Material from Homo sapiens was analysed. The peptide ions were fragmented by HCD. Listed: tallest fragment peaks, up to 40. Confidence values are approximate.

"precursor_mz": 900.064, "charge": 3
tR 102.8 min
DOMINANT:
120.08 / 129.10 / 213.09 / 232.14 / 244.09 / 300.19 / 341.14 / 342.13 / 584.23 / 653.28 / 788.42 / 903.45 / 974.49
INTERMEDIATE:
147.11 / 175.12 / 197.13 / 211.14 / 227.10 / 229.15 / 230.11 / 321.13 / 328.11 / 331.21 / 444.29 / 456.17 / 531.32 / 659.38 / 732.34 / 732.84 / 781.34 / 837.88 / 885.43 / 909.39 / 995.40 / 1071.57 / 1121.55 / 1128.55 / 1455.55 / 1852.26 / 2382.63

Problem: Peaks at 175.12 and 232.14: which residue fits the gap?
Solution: The residue matching the gap of 57.02 is glycine (G), residue mass 57.02.

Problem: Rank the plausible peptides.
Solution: DQPDQPVEDPDPEDFADEQSLVGR, 99%

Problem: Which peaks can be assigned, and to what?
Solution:
341.14 → b3
232.14 → y2
300.19 → int(SLV)
120.08 → immonium F
244.09 → b2
903.45 → y8
974.49 → y9
584.23 → b5
788.42 → y7
342.13 → int(EDP)
213.09 → int(PD)
653.28 → int(PVEDPD)
331.21 → y3
531.32 → y5
444.29 → y4
175.12 → y1
227.10 → int(PE)
197.13 → int(PV)
837.88 → y15(2+)
1121.55 → y10
659.38 → y6
909.39 → b8
456.17 → b4
328.11 → int(DPD)
885.43 → y8-18

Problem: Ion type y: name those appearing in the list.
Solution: y1, y2, y3, y4, y5, y6, y7, y8, y9, y10 and y15.